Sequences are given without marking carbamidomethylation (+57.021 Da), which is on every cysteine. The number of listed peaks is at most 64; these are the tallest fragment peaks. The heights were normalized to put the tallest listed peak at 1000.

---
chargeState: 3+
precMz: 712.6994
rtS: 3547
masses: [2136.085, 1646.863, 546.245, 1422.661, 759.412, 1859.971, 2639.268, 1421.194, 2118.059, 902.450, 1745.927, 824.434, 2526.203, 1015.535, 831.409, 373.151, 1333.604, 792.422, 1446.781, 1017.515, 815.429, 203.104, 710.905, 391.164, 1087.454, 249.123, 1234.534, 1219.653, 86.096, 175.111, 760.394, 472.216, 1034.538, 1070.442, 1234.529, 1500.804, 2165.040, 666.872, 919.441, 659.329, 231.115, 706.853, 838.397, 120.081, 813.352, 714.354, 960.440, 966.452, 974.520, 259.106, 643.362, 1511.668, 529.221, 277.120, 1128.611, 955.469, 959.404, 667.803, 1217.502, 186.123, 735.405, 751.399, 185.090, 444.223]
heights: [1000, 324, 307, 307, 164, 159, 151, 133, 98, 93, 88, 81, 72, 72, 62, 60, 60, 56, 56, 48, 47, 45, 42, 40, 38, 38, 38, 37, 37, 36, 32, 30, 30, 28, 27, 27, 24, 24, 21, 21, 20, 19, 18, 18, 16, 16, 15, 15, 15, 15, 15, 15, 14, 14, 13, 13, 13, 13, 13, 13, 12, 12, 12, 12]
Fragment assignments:
y(8): 1034.538
y(10) +GK: 1219.653
y(11)++ +I: 666.872
y(12) +N: 1446.781
y(13)++ +A: 759.412
y(14) +E: 1646.863
y(15) +V: 1745.927
y(16) +N: 1859.971
b(2) +EF: 277.120
b(3) +N: 391.164
y(8)-NH3: 1017.515
y(13)-NH3: 1500.804
b(2)-H2O: 259.106
b(3)-H2O: 373.151
b(4)-H2O: 472.216
a(2): 249.123
parent: 2136.085
Imm-L/I: 86.096
Imm-F: 120.081
Putative peptide: EFNVEANIGKPQVSYRER
Probability: 90%
PTMs: none; Chemical formula: C93H146N28O30; Calculated mass: 2135.0760 Da; Cleavages seen: 8 of 17; From protein: Elongation factor G (fusA, Q3K5Y5); Position in protein: 477-494; Order not fixed by the main ion series: E1-F2, G9-K10, P11-R18

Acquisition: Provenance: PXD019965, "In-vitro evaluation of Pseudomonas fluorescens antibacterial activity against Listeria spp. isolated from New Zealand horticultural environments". Sample source (organism): Pseudomonas fluorescens. Proteins were digested with trypsin. Spectra were acquired on TripleTOF 6600.